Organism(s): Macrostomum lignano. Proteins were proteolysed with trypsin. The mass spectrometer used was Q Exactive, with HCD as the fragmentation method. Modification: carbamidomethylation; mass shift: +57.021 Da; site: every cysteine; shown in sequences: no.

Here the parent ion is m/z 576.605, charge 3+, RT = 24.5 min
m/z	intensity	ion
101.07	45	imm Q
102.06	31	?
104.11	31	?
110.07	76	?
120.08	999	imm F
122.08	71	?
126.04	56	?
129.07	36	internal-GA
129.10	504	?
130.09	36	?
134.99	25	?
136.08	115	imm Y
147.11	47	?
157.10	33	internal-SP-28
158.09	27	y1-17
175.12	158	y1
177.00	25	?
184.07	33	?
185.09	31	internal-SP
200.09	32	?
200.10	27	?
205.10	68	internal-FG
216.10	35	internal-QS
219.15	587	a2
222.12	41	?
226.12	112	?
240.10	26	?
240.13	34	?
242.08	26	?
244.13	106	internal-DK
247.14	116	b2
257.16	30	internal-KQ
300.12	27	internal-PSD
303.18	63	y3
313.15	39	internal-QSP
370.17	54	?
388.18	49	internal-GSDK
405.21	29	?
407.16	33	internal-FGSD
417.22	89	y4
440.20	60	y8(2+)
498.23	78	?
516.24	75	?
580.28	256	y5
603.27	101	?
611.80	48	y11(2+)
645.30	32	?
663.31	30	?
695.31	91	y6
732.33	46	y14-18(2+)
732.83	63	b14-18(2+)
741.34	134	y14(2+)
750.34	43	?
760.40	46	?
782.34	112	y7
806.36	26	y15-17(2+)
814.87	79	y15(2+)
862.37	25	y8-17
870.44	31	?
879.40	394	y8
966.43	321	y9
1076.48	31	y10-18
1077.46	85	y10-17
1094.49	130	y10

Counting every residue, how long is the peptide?
Number of residues: 16.

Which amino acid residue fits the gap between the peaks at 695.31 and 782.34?
Subtraction gives 87.03, which matches the residue mass of serine (S) (87.03).

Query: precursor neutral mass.
1726.793 Da; that is (m/z − 1.00728) times 3.

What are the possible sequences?
VFGSDKQSPSDYNGAR
ID confidence: 0.99
Other possibilities: -

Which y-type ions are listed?
y1, y3, y4, y5, y6, y7, y8, y9, y10, y11, y14 and y15.

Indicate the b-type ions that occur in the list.
b2.